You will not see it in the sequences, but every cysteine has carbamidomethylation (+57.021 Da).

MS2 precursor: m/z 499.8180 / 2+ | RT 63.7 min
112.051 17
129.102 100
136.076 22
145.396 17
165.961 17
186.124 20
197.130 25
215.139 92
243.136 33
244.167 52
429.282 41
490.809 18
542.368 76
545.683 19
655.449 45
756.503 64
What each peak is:
y2	244.167
y4	429.282
y5	542.368
y6	655.449
y7	756.503
b2	243.136
y1-H2O	129.102
a2	215.139
precursor-H2O++	490.809
GK internal	186.124
Top candidate: ELTLLGKPK
Est. probability: 0.99
Elemental formula: C46H83N11O13
Monoisotopic mass: 997.6172 Da
Mass error: +4.3 ppm
Cleavages seen: 5 of 8
Protein match: Transcription factor A, mitochondrial (TFAM, Q00059)
Position in protein: 148-156

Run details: Source species: Homo sapiens. Cleaved with trypsin. MS instrument: Orbitrap Exploris 480 | fragmentation: HCD.